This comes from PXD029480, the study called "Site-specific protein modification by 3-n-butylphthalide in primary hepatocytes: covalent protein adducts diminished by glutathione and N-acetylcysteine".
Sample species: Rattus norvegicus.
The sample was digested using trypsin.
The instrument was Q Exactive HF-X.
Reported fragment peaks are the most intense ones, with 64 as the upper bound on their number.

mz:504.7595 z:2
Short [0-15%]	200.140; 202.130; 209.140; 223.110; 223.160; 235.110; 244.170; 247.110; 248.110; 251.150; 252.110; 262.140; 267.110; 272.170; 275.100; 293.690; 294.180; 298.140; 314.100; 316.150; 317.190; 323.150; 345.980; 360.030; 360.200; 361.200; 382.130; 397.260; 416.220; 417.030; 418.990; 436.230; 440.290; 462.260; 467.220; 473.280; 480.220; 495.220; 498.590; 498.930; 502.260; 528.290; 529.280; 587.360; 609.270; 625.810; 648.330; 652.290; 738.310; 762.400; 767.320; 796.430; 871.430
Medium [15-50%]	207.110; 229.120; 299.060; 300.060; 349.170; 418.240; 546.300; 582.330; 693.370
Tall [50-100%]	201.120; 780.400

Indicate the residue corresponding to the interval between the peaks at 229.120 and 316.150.
Subtraction gives 87.030, which matches the residue mass of serine (S) (87.032).

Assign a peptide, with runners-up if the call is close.
DLSFQTAAR, 99%

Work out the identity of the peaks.
201.120 a2, 229.120 b2, 235.110 int. SF, 298.140 b3-18, 316.150 b3, 317.190 y3, 418.240 y4, 528.290 y5-18, 529.280 y5-17, 546.300 y5, 693.370 y6, 762.400 y7-18, 780.400 y7

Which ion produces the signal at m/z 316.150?
That's b3 at m/z 316.150, in other words the first 3 residues (DLS), charge 1+.